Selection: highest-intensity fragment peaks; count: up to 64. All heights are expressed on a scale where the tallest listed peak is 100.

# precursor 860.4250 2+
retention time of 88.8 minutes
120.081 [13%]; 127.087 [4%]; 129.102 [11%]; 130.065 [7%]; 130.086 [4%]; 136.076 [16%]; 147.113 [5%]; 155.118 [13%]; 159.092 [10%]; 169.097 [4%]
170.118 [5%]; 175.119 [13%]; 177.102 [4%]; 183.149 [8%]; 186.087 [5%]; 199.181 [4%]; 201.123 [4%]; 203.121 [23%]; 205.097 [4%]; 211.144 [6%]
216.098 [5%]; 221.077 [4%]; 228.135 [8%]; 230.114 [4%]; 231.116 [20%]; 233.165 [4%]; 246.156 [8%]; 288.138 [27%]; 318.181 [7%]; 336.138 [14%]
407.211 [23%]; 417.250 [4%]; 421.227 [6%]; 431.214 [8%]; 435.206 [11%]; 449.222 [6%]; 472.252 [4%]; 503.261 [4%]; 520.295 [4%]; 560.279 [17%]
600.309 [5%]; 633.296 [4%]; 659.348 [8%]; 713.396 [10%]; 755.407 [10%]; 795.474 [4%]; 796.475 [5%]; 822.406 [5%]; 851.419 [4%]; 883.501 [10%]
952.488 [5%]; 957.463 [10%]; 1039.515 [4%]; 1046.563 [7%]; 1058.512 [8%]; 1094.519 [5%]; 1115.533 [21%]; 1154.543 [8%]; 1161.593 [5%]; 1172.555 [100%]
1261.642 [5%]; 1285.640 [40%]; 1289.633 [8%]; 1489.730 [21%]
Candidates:
1. VMGFIGGTSDRPAPISD (0.99)
Molecular formula: C74H118N20O25S | Theoretical neutral mass: 1718.8298 Da | Precursor error: +3.3 ppm | Explained intensity: 66% | Bond coverage: 10 of 16 | Neutral mass: 1718.835 Da | Residues the ladder does not order: V1-M2, S9-D10, R11-A13, P14-I15, S16-D17
Fragment assignments:
120.081 [13%] "immonium F"; 127.087 [4%] "n/a"; 129.102 [11%] "n/a"; 130.065 [7%] "n/a"; 130.086 [4%] "n/a"; 136.076 [16%] "n/a"; 147.113 [5%] "n/a"; 155.118 [13%] "n/a"; 159.092 [10%] "n/a"; 169.097 [4%] "internal PA"
170.118 [5%] "n/a"; 175.119 [13%] "n/a"; 177.102 [4%] "internal GF-CO"; 183.149 [8%] "internal PI-CO"; 186.087 [5%] "n/a"; 199.181 [4%] "n/a"; 201.123 [4%] "internal IS"; 203.121 [23%] "a2"; 205.097 [4%] "internal GF"; 211.144 [6%] "internal PI"
216.098 [5%] "internal GGT"; 221.077 [4%] "y2"; 228.135 [8%] "internal IGG"; 230.114 [4%] "n/a"; 231.116 [20%] "b2"; 233.165 [4%] "n/a"; 246.156 [8%] "n/a"; 288.138 [27%] "b3"; 318.181 [7%] "internal GFI"; 336.138 [14%] "internal MGF"
407.211 [23%] "a4"; 417.250 [4%] "n/a"; 421.227 [6%] "n/a"; 431.214 [8%] "y4"; 435.206 [11%] "b4"; 449.222 [6%] "internal MGFI"; 472.252 [4%] "n/a"; 503.261 [4%] "n/a"; 520.295 [4%] "n/a"; 560.279 [17%] "n/a"
600.309 [5%] "n/a"; 633.296 [4%] "n/a"; 659.348 [8%] "n/a"; 713.396 [10%] "n/a"; 755.407 [10%] "y7"; 795.474 [4%] "n/a"; 796.475 [5%] "n/a"; 822.406 [5%] "n/a"; 851.419 [4%] "prec-H2O²⁺"; 883.501 [10%] "n/a"
952.488 [5%] "n/a"; 957.463 [10%] "y9"; 1039.515 [4%] "n/a"; 1046.563 [7%] "n/a"; 1058.512 [8%] "y10"; 1094.519 [5%] "n/a"; 1115.533 [21%] "y11"; 1154.543 [8%] "y12-H2O"; 1161.593 [5%] "n/a"; 1172.555 [100%] "y12"
1261.642 [5%] "a13"; 1285.640 [40%] "y13"; 1289.633 [8%] "b13"; 1489.730 [21%] "y15"

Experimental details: Peptides were generated by digestion with trypsin. Measured on Q Exactive HF (HCD).